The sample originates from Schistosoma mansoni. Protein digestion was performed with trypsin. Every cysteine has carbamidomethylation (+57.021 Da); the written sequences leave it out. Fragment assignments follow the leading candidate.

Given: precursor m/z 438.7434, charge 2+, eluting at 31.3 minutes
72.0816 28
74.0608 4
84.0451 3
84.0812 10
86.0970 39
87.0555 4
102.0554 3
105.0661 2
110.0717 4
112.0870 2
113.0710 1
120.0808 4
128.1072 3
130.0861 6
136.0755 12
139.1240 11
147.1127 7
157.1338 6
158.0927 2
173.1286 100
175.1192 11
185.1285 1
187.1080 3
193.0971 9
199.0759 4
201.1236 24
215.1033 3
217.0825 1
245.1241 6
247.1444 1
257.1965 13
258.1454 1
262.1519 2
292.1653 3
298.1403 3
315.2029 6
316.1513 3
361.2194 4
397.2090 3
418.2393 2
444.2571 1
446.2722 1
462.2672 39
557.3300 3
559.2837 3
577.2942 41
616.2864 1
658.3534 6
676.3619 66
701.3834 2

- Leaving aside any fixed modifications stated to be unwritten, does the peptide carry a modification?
  No, none.

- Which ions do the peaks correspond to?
  imm(V) (72.0816), imm(T) (74.0608), imm(L/I) (86.0970), imm(R-NH3) (112.0870), y1-NH3 (158.0927), a2 (173.1286), y1 (175.1192), int. VS (187.1080), b2 (201.1236), int. VD (215.1033), int. DT (217.0825), y2-NH3 (245.1241), y2 (262.1519), int. VDT-H2O (298.1403), int. VDT (316.1513), y3 (361.2194), b4-H2O (397.2090), y4-H2O (444.2571), y4 (462.2672), y5-H2O (559.2837), y5 (577.2942), y6-H2O (658.3534), y6 (676.3619)

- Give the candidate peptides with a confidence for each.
  SIVDTVSR, probability 99%